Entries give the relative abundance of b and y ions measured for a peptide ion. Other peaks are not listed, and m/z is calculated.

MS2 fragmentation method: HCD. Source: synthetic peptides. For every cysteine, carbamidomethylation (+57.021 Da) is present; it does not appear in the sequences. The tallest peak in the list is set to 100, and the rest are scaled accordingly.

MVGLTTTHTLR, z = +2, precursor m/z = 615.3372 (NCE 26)
1. pk 175.119 5 [y1+]
2. pk 231.116 32 [b2+]
3. pk 288.138 36 [b3+]
4. pk 288.203 3 [y2+]
5. pk 389.251 7 [y3+]
6. pk 401.222 11 [b4+]
7. pk 415.230 9 [y7++]
8. pk 471.772 9 [y8++]
9. pk 500.283 82 [y9++]
10. pk 502.269 6 [b5+]
11. pk 526.310 11 [y4+]
12. pk 549.817 33 [y10++]
13. pk 627.357 14 [y5+]
14. pk 728.405 34 [y6+]
15. pk 829.453 80 [y7+]
16. pk 841.424 3 [b8+]
17. pk 942.537 7 [y8+]
18. pk 999.558 100 [y9+]
19. pk 1055.555 3 [b10+]
20. pk 1098.627 8 [y10+]

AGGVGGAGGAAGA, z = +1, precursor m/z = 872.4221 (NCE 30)
1. pk 129.066 4 [b2+]
2. pk 147.076 6 [y2+]
3. pk 186.087 26 [b3+]
4. pk 218.114 18 [y3+]
5. pk 285.156 20 [b4+]
6. pk 289.151 12 [y4+]
7. pk 342.177 21 [b5+]
8. pk 346.172 7 [y5+]
9. pk 399.199 45 [b6+]
10. pk 403.194 33 [y6+]
11. pk 470.236 58 [b7+]
12. pk 474.231 25 [y7+]
13. pk 527.257 26 [b8+]
14. pk 531.252 36 [y8+]
15. pk 584.279 39 [b9+]
16. pk 588.274 69 [y9+]
17. pk 655.316 100 [b10+]
18. pk 687.342 6 [y10+]
19. pk 726.353 66 [b11+]
20. pk 744.363 17 [y11+]
21. pk 783.374 27 [b12+]
22. pk 801.385 9 [y12+]

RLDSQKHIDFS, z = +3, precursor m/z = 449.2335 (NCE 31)
1. pk 106.050 51 [y1+]
2. pk 253.118 18 [y2+]
3. pk 270.192 4 [b2+]
4. pk 385.219 28 [b3+]
5. pk 433.236 18 [b7++]
6. pk 472.251 4 [b4+]
7. pk 489.778 23 [b8++]
8. pk 547.291 100 [b9++]
9. pk 600.310 8 [b5+]
10. pk 620.825 22 [b10++]
11. pk 728.405 16 [b6+]

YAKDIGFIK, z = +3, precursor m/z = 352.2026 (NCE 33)
1. pk 147.113 100 [y1+]
2. pk 204.136 7 [y3++]
3. pk 235.108 8 [b2+]
4. pk 239.618 2 [b4++]
5. pk 260.197 74 [y2+]
6. pk 363.203 4 [b3+]
7. pk 407.265 19 [y3+]
8. pk 410.750 12 [y7++]
9. pk 446.269 6 [y8++]
10. pk 464.287 59 [y4+]
11. pk 478.230 29 [b4+]
12. pk 577.371 22 [y5+]
13. pk 648.335 3 [b6+]
14. pk 692.398 57 [y6+]
15. pk 820.493 3 [y7+]